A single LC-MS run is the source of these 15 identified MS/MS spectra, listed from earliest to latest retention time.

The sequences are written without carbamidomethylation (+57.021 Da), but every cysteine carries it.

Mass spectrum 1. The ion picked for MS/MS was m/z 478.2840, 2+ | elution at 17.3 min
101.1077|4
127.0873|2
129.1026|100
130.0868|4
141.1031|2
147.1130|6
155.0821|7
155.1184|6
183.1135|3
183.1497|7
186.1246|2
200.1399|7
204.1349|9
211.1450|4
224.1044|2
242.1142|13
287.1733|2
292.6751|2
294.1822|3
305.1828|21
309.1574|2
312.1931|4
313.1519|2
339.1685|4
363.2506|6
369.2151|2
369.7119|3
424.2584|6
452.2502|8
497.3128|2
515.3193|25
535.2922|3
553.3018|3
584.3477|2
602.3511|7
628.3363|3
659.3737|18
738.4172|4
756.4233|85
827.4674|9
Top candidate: KAPGSPITGK
Probability: 99%
Formula: C42H74N12O13 | Theoretical neutral mass: 954.5498 Da | Mass error: +3.8 ppm | Cleavages seen: 8 of 9
Peak labels: 101.1077 a1; 127.0873 internal PG-CO; 129.1026 y1-H2O; 130.0868 y1-NH3; 147.1130 y1; 155.0821 internal PG; 183.1135 b2-NH3; 183.1497 internal PI-CO; 186.1246 y2-H2O; 200.1399 b2; 204.1349 y2; 211.1450 internal PI; 224.1044 internal PGS-H2O; 242.1142 internal PGS; 287.1733 y3-H2O; 292.6751 y6-H2O²⁺; 294.1822 internal PIT-H2O; 305.1828 y3; 312.1931 internal PIT; 313.1519 internal APGS; 339.1685 internal PGSP; 369.2151 internal PITG; 369.7119 y8-H2O²⁺; 452.2502 internal PGSPI; 497.3128 y5-H2O; 515.3193 y5; 553.3018 internal PGSPIT; 584.3477 y6-H2O; 602.3511 y6; 659.3737 y7; 738.4172 y8-H2O; 756.4233 y8; 827.4674 y9

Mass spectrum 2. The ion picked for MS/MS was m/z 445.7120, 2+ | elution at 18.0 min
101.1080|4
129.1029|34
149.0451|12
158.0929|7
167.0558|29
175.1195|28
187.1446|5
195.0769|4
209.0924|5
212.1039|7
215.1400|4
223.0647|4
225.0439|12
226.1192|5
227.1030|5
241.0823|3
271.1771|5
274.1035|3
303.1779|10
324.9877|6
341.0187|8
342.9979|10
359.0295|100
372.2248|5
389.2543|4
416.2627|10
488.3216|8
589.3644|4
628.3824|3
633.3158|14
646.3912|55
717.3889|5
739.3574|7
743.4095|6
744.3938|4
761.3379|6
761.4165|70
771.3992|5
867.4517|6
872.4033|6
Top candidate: QEGCLGAR
Probability: 90%
Formula: C34H59N13O13S | Theoretical neutral mass: 889.4076 Da | Mass error: +2.1 ppm | Cleavages seen: 4 of 7
Peak labels: 158.0929 y1-NH3; 175.1195 y1; 241.0823 b2-NH3; 303.1779 y3; 416.2627 y4; 633.3158 y6
Further peaks fit a co-eluting peptide: KDGTVTLR, 2+, precursor 445.26. Ions: 488.3216 y4; 589.3644 y5; 646.3912 y6; 761.4165 y7

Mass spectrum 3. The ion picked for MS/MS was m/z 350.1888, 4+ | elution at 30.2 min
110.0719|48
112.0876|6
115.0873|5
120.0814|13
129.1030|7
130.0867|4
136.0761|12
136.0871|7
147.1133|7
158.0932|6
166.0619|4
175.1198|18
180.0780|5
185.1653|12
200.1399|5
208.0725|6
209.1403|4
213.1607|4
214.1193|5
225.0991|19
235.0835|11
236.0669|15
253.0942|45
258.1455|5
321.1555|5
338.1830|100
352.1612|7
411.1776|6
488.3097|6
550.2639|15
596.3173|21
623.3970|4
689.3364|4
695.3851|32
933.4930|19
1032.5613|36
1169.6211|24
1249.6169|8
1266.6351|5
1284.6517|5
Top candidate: LDHVNIRPDYR
Probability: 99%
Formula: C61H96N20O18 | Theoretical neutral mass: 1396.7211 Da | Mass error: +3.5 ppm | Cleavages seen: 7 of 10
Peak labels: 110.0719 immonium H; 112.0876 immonium R-NH3; 136.0761 immonium Y; 158.0932 y1-NH3; 175.1198 y1; 214.1193 internal VN; 225.0991 internal DH-CO; 253.0942 internal DH; 321.1555 y2-NH3; 338.1830 y2; 352.1612 internal DHV; 550.2639 y4; 689.3364 y5-NH3; 933.4930 y7; 1032.5613 y8; 1169.6211 y9; 1266.6351 y10-H2O; 1284.6517 y10

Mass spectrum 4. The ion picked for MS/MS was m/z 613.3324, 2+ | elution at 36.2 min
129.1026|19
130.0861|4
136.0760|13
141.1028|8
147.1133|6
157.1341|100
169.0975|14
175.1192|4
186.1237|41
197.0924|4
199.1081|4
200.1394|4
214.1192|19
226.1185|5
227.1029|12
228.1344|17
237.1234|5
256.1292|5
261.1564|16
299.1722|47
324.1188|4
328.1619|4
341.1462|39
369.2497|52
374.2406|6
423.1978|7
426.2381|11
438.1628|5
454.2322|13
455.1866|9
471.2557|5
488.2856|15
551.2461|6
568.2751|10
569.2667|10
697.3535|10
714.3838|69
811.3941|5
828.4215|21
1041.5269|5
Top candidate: AINVNPENLNK
Probability: 99%
Formula: C52H88N16O18 | Theoretical neutral mass: 1224.6463 Da | Mass error: +3.3 ppm | Cleavages seen: 8 of 10
Peak labels: 129.1026 y1-H2O; 130.0861 y1-NH3; 147.1133 y1; 157.1341 a2; 186.1237 internal NV-CO; 199.1081 internal PE-CO; 200.1394 internal IN-CO; 214.1192 internal NV; 227.1029 internal PE; 228.1344 internal IN; 261.1564 y2; 299.1722 b3; 328.1619 internal NVN; 341.1462 internal NPE; 374.2406 y3; 454.2322 internal PENL; 455.1866 internal NPEN; 471.2557 y4-NH3; 488.2856 y4; 568.2751 internal PENLN; 697.3535 y6-NH3; 714.3838 y6; 811.3941 y7-NH3; 828.4215 y7; 1041.5269 y9

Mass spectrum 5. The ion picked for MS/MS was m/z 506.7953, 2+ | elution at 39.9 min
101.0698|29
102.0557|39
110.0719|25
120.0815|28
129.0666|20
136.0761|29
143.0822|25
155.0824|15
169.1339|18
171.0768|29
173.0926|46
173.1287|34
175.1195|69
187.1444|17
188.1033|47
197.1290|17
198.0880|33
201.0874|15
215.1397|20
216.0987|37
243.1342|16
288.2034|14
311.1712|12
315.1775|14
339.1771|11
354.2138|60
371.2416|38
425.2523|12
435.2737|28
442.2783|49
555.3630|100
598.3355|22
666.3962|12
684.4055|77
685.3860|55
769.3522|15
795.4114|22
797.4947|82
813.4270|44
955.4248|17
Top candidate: NTLELAPVR
Probability: 99%
Formula: C44H77N13O14 | Theoretical neutral mass: 1011.5713 Da | Mass error: +4.7 ppm | Cleavages seen: 6 of 8
Peak labels: 102.0557 immonium E; 169.1339 internal PV-CO; 175.1195 y1; 187.1444 internal TL-CO; 188.1033 a2; 197.1290 internal PV; 198.0880 b2-H2O; 215.1397 internal TL; 216.0987 b2; 243.1342 internal LE; 311.1712 b3-H2O; 354.2138 y3-NH3; 371.2416 y3; 425.2523 y4-NH3; 442.2783 y4; 555.3630 y5; 666.3962 y6-H2O; 684.4055 y6; 797.4947 y7

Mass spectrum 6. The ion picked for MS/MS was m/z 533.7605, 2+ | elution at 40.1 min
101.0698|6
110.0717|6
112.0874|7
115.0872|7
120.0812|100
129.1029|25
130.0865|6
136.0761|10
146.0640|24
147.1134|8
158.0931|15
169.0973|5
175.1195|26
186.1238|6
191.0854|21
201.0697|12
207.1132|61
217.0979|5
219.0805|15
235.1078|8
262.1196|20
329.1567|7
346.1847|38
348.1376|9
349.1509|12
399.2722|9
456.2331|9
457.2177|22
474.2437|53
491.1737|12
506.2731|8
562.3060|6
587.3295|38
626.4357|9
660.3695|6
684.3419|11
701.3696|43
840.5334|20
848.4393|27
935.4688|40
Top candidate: MSFNIQGGGR
Probability: 99%
Formula: C44H71N15O14S | Theoretical neutral mass: 1065.5026 Da | Mass error: +3.6 ppm | Cleavages seen: 7 of 9
Peak labels: 101.0698 immonium Q; 112.0874 immonium R-NH3; 120.0812 immonium F; 158.0931 y1-NH3; 175.1195 y1; 191.0854 a2; 201.0697 b2-H2O; 207.1132 internal SF-CO; 217.0979 internal SF-H2O; 219.0805 b2; 235.1078 internal SF; 262.1196 internal FN; 329.1567 y4-NH3; 346.1847 y4; 348.1376 b3-H2O; 349.1509 internal SFN; 457.2177 y5-NH3; 474.2437 y5; 587.3295 y6; 684.3419 y7-NH3; 701.3696 y7; 848.4393 y8; 935.4688 y9

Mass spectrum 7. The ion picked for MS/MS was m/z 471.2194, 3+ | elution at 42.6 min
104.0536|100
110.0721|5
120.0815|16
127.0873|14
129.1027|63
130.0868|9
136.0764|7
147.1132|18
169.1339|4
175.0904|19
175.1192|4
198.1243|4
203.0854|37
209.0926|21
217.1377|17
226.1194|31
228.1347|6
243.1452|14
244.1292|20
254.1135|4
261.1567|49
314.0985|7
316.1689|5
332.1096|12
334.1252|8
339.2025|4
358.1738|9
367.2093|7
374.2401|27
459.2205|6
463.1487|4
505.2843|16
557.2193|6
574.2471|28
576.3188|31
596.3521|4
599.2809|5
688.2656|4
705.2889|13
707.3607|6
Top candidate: NKDTDMMAMLNK
Probability: 99%
Formula: C56H98N16O20S3 | Theoretical neutral mass: 1410.6305 Da | Mass error: +4.1 ppm | Cleavages seen: 10 of 11
Peak labels: 104.0536 immonium M; 129.1027 y1-H2O; 130.0868 y1-NH3; 147.1132 y1; 175.0904 internal MA-CO; 203.0854 internal MA; 226.1194 b2-NH3; 228.1347 internal LN; 243.1452 b2; 244.1292 y2-NH3; 261.1567 y2; 314.0985 internal DTD-H2O; 316.1689 internal AML; 332.1096 internal DTD; 334.1252 internal MMA; 358.1738 b3; 374.2401 y3; 459.2205 b4; 463.1487 internal DTDM; 505.2843 y4; 557.2193 b5-NH3; 574.2471 b5; 576.3188 y5; 688.2656 b6-NH3; 705.2889 b6; 707.3607 y6

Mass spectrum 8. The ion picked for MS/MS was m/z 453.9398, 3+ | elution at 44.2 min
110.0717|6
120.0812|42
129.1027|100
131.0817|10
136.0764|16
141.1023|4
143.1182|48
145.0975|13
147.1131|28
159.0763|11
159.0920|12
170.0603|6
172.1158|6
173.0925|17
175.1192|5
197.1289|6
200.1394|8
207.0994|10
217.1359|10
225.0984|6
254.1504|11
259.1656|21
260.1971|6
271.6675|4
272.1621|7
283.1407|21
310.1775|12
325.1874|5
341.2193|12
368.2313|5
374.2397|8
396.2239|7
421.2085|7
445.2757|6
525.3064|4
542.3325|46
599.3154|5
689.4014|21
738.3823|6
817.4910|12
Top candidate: TGITAVKFPANLK
Probability: 99%
Formula: C63H106N16O17 | Theoretical neutral mass: 1358.7922 Da | Mass error: +4.0 ppm | Cleavages seen: 9 of 12
Peak labels: 120.0812 immonium F; 129.1027 y1-H2O; 131.0817 a2; 147.1131 y1; 159.0763 b2; 254.1504 b3-H2O; 260.1971 y2; 271.6675 y5²⁺; 272.1621 b3; 283.1407 internal PAN; 374.2397 y3; 396.2239 internal PANL; 445.2757 y4; 525.3064 b6-H2O; 542.3325 y5; 689.4014 y6; 817.4910 y7

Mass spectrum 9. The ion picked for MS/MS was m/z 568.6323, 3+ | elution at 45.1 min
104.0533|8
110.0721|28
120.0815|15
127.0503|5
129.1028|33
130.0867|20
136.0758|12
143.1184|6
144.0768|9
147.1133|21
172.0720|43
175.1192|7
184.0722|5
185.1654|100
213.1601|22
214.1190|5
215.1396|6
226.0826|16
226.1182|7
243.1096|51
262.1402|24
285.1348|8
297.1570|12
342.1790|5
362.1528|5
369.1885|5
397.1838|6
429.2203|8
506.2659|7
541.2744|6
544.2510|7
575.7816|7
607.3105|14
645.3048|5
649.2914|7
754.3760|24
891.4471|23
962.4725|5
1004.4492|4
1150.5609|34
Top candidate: IVNGAVSTAHFTMLDK
Probability: 99%
Formula: C75H122N20O23S | Theoretical neutral mass: 1702.8712 Da | Mass error: +2.2 ppm | Cleavages seen: 9 of 15
Peak labels: 104.0533 immonium M; 110.0721 immonium H; 120.0815 immonium F; 129.1028 y1-H2O; 130.0867 y1-NH3; 144.0768 internal NG-CO; 147.1133 y1; 172.0720 internal NG; 185.1654 a2; 213.1601 b2; 214.1190 internal VN; 243.1096 internal NGA; 262.1402 y2; 285.1348 internal HF; 342.1790 internal VNGA; 397.1838 internal STAH; 506.2659 y4; 575.7816 y10²⁺; 607.3105 y5; 754.3760 y6; 891.4471 y7; 962.4725 y8; 1150.5609 y10

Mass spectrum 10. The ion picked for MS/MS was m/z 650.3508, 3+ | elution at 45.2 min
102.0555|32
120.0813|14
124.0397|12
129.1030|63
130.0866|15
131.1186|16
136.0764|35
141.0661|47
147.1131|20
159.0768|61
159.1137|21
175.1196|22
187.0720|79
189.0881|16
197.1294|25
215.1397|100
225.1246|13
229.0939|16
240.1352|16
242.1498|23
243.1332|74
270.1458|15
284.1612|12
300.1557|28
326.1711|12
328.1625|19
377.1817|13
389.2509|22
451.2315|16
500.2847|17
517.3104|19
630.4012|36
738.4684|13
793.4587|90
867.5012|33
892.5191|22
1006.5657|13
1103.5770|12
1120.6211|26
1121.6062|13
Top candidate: GEIEITSVNNVYLQNKK
Probability: 99%
Formula: C85H141N23O29 | Theoretical neutral mass: 1948.0266 Da | Mass error: +2.1 ppm | Cleavages seen: 10 of 16
Peak labels: 102.0555 immonium E; 129.1030 y1-H2O; 130.0866 y1-NH3; 136.0764 immonium Y; 147.1131 y1; 159.0768 a2; 187.0720 b2; 189.0881 internal TS; 197.1294 internal IT-H2O; 215.1397 internal IT; 225.1246 internal EI-H2O; 229.0939 internal NN; 242.1498 internal LQ; 243.1332 internal EI; 300.1557 b3; 328.1625 internal VNN; 377.1817 internal NVY; 389.2509 y3; 500.2847 y4-NH3; 517.3104 y4; 630.4012 y5; 793.4587 y6; 892.5191 y7; 1006.5657 y8; 1103.5770 y9-NH3; 1120.6211 y9

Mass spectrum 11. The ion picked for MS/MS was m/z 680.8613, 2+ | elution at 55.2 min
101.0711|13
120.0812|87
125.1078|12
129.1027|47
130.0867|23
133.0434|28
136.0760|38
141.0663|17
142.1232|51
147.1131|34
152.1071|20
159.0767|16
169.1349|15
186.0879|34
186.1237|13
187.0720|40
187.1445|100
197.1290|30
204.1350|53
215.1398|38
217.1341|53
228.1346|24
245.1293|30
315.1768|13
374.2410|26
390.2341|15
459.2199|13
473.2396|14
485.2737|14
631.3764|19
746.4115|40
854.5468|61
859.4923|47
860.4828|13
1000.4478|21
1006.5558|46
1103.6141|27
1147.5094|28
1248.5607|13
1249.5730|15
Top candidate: ADAPFLDLQTAAK
Probability: 99%
Formula: C61H97N15O20 | Theoretical neutral mass: 1359.7034 Da | Mass error: +3.4 ppm | Cleavages seen: 8 of 12
Peak labels: 101.0711 immonium Q; 120.0812 immonium F; 129.1027 y1-H2O; 130.0867 y1-NH3; 147.1131 y1; 159.0767 a2; 187.0720 b2; 390.2341 y4; 473.2396 internal PFLD; 631.3764 y6; 746.4115 y7; 859.4923 y8; 1006.5558 y9; 1103.6141 y10

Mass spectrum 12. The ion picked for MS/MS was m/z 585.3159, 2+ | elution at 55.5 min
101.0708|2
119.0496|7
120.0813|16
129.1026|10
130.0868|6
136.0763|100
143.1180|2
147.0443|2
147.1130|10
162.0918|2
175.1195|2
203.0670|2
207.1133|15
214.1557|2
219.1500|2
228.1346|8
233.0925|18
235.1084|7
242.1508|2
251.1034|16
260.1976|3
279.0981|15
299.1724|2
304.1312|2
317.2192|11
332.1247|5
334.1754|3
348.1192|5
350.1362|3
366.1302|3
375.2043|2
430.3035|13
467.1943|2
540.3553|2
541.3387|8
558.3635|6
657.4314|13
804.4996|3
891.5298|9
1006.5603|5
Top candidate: YDSFVQLGLK
Probability: 99%
Formula: C55H84N12O16 | Theoretical neutral mass: 1168.6128 Da | Mass error: +3.8 ppm | Cleavages seen: 9 of 9
Peak labels: 101.0708 immonium Q; 120.0813 immonium F; 129.1026 y1-H2O; 130.0868 y1-NH3; 136.0763 immonium Y; 147.1130 y1; 203.0670 internal DS; 207.1133 internal SF-CO; 214.1557 internal QL-CO; 228.1346 internal VQ; 235.1084 internal SF; 242.1508 internal QL; 251.1034 a2; 260.1976 y2; 279.0981 b2; 299.1724 internal QLG; 317.2192 y3; 332.1247 internal DSF-H2O; 334.1754 internal SFV; 348.1192 b3-H2O; 350.1362 internal DSF; 366.1302 b3; 375.2043 internal FVQ; 430.3035 y4; 541.3387 y5-NH3; 558.3635 y5; 657.4314 y6; 804.4996 y7; 891.5298 y8; 1006.5603 y9

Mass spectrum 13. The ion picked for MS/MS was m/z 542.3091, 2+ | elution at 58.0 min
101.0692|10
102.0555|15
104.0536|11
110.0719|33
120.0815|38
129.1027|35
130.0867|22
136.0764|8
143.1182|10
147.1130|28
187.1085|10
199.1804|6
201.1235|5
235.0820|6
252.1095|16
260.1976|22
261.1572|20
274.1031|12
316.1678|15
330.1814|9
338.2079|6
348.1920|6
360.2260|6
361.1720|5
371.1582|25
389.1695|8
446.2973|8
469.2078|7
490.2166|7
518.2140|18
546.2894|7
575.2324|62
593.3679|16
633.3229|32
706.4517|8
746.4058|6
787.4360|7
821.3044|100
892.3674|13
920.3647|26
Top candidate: [-17.0265]-QILLSGEVNK
Probability: 90%
Could also be: [-17.0265]-QIILSGEVNK (10%)
These differ only by I and L, which have the same mass.
Formula: C48H82N12O16 | Theoretical neutral mass: 1082.5972 Da | Mass error: +6.0 ppm | Cleavages seen: 6 of 9
Peak labels for the first candidate: 102.0555 immonium E; 129.1027 y1-H2O; 130.0867 y1-NH3; 147.1130 y1; 261.1572 y2; 338.2079 b3; 360.2260 y3; 546.2894 y5; 633.3229 y6; 746.4058 y7
Further peaks fit a co-eluting peptide: HNHEGMDVIFSVIK, 3+, precursor 542.61. Ions: 252.1095 b2; 260.1976 y2; 389.1695 b3; 446.2973 y4; 518.2140 b4; 575.2324 b5; 593.3679 y5; 706.4517 y6; 821.3044 b7; 920.3647 b8

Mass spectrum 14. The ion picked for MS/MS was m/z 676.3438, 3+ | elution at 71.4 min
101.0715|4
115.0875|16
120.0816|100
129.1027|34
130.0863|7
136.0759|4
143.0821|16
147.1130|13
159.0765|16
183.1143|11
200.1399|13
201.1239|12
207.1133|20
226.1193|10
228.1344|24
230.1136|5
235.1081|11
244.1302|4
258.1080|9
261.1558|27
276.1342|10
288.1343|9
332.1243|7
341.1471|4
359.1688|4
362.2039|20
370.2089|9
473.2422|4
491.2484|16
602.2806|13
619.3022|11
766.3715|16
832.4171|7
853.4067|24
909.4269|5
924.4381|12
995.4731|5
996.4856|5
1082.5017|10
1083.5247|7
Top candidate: AALNIDSFISAASFQETNK
Probability: 99%
Formula: C89H139N23O31 | Theoretical neutral mass: 2026.0007 Da | Mass error: +4.4 ppm | Cleavages seen: 13 of 18
Peak labels: 101.0715 immonium Q; 115.0875 a2; 120.0816 immonium F; 129.1027 y1-H2O; 130.0863 y1-NH3; 143.0821 b2; 147.1130 y1; 159.0765 internal SA; 183.1143 internal IS-H2O; 200.1399 internal LN-CO; 201.1239 internal IS; 207.1133 internal SF-CO; 228.1344 internal LN; 230.1136 internal SAA; 235.1081 internal SF; 244.1302 y2-NH3; 258.1080 internal QE; 261.1558 y2; 276.1342 internal FQ; 362.2039 y3; 370.2089 b4; 473.2422 y4-H2O; 491.2484 y4; 602.2806 y5-NH3; 619.3022 y5; 766.3715 y6; 832.4171 b8; 853.4067 y7; 924.4381 y8; 995.4731 y9; 1082.5017 y10

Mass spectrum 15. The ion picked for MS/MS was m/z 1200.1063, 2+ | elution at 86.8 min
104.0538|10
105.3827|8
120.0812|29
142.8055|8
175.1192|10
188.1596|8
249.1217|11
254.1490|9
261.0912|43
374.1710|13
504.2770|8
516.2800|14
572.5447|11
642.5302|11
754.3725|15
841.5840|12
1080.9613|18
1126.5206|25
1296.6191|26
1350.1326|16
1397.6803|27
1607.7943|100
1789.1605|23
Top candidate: MELGLFTPITGIGWESYLSER
Probability: 90%
Formula: C110H167N25O33S | Theoretical neutral mass: 2398.1879 Da | Mass error: +4.2 ppm | Cleavages seen: 9 of 20
Peak labels: 104.0538 immonium M; 120.0812 immonium F; 175.1192 y1; 249.1217 internal FT; 261.0912 b2; 374.1710 b3; 504.2770 y4; 754.3725 y6; 1126.5206 y9; 1296.6191 y11; 1397.6803 y12; 1607.7943 y14

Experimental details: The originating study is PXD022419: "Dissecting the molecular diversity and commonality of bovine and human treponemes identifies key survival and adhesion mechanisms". Experimental condition: material: cell pellet. Proteins were digested with trypsin. The instrument in this experiment was Q Exactive.